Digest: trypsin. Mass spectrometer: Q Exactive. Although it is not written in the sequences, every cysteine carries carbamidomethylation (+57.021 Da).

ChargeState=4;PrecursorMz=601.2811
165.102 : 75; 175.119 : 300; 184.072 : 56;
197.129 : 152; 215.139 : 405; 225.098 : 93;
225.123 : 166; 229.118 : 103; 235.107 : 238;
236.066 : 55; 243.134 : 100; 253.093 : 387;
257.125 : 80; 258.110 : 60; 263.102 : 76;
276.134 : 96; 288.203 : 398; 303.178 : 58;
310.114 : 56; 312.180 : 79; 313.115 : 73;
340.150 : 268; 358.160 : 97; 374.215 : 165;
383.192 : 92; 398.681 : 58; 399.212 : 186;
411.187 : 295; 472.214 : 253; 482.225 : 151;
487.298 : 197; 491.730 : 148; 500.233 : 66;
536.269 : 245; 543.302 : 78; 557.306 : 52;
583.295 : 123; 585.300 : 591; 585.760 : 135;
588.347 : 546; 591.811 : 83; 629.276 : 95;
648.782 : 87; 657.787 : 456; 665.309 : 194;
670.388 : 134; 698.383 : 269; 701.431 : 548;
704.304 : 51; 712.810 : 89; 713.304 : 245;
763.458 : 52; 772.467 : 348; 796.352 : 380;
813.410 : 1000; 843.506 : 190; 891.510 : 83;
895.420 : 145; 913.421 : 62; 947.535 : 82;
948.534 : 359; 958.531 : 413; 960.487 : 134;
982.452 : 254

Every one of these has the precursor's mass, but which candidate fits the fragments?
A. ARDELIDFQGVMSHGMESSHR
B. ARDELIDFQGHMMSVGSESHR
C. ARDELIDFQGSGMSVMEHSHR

Answer: C, ARDELIDFQGSGMSVMEHSHR. Matched b and y ion counts: 10 for A, 10 for B and 18 for C.

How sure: confident, 99%
Assignments: 175.119 = y(1); 225.098 = internal-HS; 229.118 = internal-ID; 235.107 = internal-DF-CO; 263.102 = internal-DF; 276.134 = internal-FQ; 312.180 = y(2); 398.681 = y(6)++; 399.212 = y(3); 472.214 = b(4); 491.730 = y(8)++; 536.269 = y(4); 557.306 = a(5); 585.300 = b(5); 585.760 = y(10)++; 629.276 = y(11)++; 648.782 = y(12)-H2O++; 657.787 = y(12)++; 665.309 = y(5); 670.388 = a(6); 698.383 = b(6); 712.810 = y(13)-H2O++; 713.304 = y(13)-NH3++; 796.352 = y(6); 813.410 = b(7); 895.420 = y(7); 960.487 = b(8); 982.452 = y(8)
Further peaks fit a co-eluting peptide: ELDAALTLAQR, 2+, precursor 600.83. Ions: 243.134 = b(2); 303.178 = y(2); 358.160 = b(3); 374.215 = y(3); 487.298 = y(4); 500.233 = b(5); 588.347 = y(5); 701.431 = y(6); 772.467 = y(7); 843.506 = y(8); 958.531 = y(9)